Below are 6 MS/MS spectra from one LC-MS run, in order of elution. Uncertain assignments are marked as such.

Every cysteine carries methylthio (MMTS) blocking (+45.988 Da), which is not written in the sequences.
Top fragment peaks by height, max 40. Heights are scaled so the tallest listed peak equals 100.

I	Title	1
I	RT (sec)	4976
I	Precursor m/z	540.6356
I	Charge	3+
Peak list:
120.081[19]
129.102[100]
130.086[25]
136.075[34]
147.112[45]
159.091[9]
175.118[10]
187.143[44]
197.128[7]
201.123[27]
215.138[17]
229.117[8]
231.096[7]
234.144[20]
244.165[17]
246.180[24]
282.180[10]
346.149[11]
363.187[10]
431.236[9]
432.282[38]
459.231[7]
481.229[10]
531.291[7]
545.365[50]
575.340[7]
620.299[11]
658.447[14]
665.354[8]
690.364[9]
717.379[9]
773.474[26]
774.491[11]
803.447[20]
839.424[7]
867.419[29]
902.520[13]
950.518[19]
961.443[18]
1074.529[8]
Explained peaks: 129.102: b2^2; 130.086: y1-NH3; 147.112: y1; 201.123: IS internal; 229.117: DI internal; 231.096: ET internal; 246.180: y2; 432.282: y4; 481.229: b8^2; 545.365: y5; 658.447: y6; 717.379: b6; 773.474: y7; 902.520: y8; 961.443: b8; 1074.529: b9
Top hit: KKETTEEDIISVVK via the M+1 peak
Match probability: 99%
PTMs: none
Molecular formula: C70H123N17O26

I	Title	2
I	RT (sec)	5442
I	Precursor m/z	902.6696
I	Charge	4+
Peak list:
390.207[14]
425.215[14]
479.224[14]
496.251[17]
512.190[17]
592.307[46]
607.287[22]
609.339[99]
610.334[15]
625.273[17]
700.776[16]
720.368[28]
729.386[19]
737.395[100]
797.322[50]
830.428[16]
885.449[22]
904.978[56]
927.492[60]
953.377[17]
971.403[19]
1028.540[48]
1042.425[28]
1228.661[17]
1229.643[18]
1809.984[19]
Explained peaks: 512.190: b4; 625.273: b5; 729.386: y6; 797.322: b7; 830.428: y7; 904.978: y17^2; 927.492: y8; 953.377: b9-H2O; 971.403: b9; 1028.540: y9; 1042.425: b10; 1228.661: y11
Top hit: HQMDLGDSSANGNANGASAPN[Deamidated]GPTISLTPTPNENKK via the M+1 peak
Match probability: 85%
Next best: something unlisted, probability 15%
PTMs: deamidation on N21
Molecular formula: C147H236N46O58S

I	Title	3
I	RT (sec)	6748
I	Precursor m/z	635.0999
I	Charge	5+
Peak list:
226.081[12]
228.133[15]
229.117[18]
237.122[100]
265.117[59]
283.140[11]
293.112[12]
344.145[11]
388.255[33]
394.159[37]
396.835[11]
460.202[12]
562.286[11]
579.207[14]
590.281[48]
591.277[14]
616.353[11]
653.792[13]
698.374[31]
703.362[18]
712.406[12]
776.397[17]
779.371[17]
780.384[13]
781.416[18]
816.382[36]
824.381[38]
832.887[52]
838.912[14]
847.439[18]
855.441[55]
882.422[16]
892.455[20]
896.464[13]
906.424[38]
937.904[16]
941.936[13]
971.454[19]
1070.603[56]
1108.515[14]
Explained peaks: 228.133: LN internal; 229.117: DL internal; 237.122: a2; 265.117: b2; 293.112: YE internal; 344.145: DDL internal; 388.255: y3; 394.159: b3; 562.286: a5; 590.281: b5; 703.362: b6; 816.382: y6-H2O; 824.381: y14-NH3^2; 832.887: y14^2; 906.424: y15^2; 941.936: y16^2; 971.454: y7; 1108.515: y8
Top hit: TYEPVLNEDDLAFGGEANKHHW[Oxidation]EDLQK
Match probability: 40%
Next best: something unlisted, probability 60%

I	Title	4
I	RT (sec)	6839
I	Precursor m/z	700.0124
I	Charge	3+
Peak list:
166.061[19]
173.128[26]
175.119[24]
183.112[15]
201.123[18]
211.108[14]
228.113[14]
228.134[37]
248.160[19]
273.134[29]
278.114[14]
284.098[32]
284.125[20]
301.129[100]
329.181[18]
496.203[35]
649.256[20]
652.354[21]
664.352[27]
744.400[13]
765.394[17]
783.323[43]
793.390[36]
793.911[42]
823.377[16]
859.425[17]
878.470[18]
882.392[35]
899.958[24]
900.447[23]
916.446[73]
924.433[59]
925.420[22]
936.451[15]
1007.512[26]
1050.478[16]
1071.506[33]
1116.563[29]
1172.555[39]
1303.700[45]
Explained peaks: 175.119: y1; 278.114: b6^2; 744.400: y6; 783.323: b8; 859.425: y7; 882.392: b9; 916.446: y8; 936.451: y18-NH3^2; 1050.478: b11-H2O; 1116.563: y10
Top hit: AHN[Deamidated]GSSIDVVSIGDQNVLDR via the M+1 peak
Match probability: 85%
Next best: something unlisted, probability 15%
PTMs: deamidation on N3
Molecular formula: C86H141N27O34

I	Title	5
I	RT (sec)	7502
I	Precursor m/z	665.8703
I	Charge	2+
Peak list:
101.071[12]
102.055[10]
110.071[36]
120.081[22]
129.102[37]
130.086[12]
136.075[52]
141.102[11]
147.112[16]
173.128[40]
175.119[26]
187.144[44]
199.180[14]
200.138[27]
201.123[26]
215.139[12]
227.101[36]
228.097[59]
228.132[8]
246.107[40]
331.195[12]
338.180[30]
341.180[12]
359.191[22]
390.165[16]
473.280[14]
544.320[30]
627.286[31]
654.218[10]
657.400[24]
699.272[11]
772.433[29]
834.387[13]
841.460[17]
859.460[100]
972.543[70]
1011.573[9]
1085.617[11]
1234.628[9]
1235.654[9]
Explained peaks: 173.128: LS-CO internal; 175.119: y1; 201.123: LS internal; 228.097: b3-H2O; 228.132: IGG internal; 246.107: b3; 331.195: a4; 341.180: b4-H2O; 359.191: b4; 473.280: y5; 544.320: y6; 657.400: y7; 772.433: y8; 859.460: y9; 972.543: y10; 1085.617: y11
Top hit: SSALLSDLAIGGAR
Match probability: 99%
PTMs: none
Molecular formula: C56H99N17O20
Mass error: +0.6 ppm

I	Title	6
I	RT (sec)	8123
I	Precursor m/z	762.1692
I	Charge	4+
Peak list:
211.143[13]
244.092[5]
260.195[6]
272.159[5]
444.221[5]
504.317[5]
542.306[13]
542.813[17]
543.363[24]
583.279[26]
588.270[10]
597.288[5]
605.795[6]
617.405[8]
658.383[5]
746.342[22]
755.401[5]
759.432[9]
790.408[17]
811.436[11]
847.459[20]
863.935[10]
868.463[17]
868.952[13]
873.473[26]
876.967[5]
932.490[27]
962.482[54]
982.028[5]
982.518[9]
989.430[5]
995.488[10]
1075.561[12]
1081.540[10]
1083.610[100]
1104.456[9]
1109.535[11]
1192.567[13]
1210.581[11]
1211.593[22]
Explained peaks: 542.306: y10^2; 543.363: y5; 658.383: y6; 759.432: y7; 811.436: b14^2; 868.463: b15^2; 873.473: y8; 932.490: b16^2; 982.028: b17^2; 1083.610: y10
Top hit: AIVIRPYLHLQDSDNQVPLNTDGVIVR
Match probability: 90%
PTMs: none
Molecular formula: C135H221N39O41
Mass error: +2.3 ppm

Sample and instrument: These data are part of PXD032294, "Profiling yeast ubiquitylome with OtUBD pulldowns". Sample from Saccharomyces cerevisiae. Recorded for this sample: material: whole cell lysate, affinity pulldown eluate; medium: YPD; time: mid-exponential phase. Digested with trypsin. MS instrument: Q Exactive.